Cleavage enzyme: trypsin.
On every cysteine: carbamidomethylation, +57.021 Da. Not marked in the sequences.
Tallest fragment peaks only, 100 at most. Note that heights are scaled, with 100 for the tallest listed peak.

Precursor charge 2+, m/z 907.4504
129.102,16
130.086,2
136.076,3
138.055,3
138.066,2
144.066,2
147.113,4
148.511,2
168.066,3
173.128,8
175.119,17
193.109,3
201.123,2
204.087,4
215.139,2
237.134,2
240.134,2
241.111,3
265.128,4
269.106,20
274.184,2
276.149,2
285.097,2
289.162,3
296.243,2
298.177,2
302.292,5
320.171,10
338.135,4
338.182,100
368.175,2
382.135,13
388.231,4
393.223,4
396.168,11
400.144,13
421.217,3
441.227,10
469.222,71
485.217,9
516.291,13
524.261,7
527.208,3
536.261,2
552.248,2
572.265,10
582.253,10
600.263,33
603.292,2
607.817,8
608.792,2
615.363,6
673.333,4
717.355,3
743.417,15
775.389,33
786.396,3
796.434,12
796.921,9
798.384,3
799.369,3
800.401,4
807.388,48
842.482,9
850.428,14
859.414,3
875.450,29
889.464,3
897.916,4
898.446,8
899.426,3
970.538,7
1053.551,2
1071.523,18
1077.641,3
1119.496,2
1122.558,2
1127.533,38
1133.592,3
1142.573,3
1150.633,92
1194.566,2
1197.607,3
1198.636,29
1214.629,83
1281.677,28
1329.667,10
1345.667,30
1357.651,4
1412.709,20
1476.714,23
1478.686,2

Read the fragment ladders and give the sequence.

Given a precursor m/z of 907.4504 and a charge of 2+, the neutral mass equals 1812.886 Da.

Start at 19.018 (water plus a proton) and follow the y series from the C-terminus:
y1 175.119: +156.101 = R
y2 289.162: +114.043 = N
y3 388.231: +99.069 = V
y4 516.291: +128.060 = Q
y5 615.363: +99.072 = V
y6 743.417: +128.054 = Q
y7 842.482: +99.065 = V
y8 970.538: +128.056 = Q
y10 1214.629: +244.091 = a mass that would fit M(+15.99) + P
y11 1345.667: +131.038 = M
y12 1476.714: +131.047 = M
Remaining mass between the last y ion and MH+: 337.18 = a stretch of undetermined residues

b series | from N-terminus | start H+ (1.007):
b2 201.123: +200.116 = a mass that would fit L/I + S, or T + V
b3 338.182: +137.059 = H
b4 469.222: +131.040 = M
b5 600.263: +131.041 = M

From these steps alone: <gap 200.116>HMM<gap 244.091>QVQVQVNR.

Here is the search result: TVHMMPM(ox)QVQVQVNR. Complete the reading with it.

200.116 Da is TV, whose residues add up to 200.116.
244.091 Da is PM(ox), whose residues add up to 244.088.
The peptide's calculated mass is 1812.880 Da.

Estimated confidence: 0.99
Peak labels: 173.13 [a2], 175.12 [y1], 201.12 [b2], 237.13 [int. VH], 241.11 [int. HM-CO], 269.11 [int. HM], 289.16 [y2], 320.17 [b3-H2O], 338.18 [b3], 368.18 [int. VHM], 388.23 [y3], 400.14 [int. HMM], 441.23 [a4], 469.22 [b4], 516.29 [y4], 572.27 [a5], 582.25 [b5-H2O], 600.26 [b5], 607.82 [y10 2+], 615.36 [y5], 673.33 [y11 2+], 743.42 [y6], 775.39 [y13-CH4SO 2+], 807.39 [y13 2+], 842.48 [y7], 875.45 [parent-CH4SO 2+], 898.45 [parent-H2O 2+], 970.54 [y8], 1150.63 [y10-CH4SO], 1197.61 [y10-NH3], 1214.63 [y10], 1281.68 [y11-CH4SO], 1345.67 [y11], 1412.71 [y12-CH4SO], 1476.71 [y12]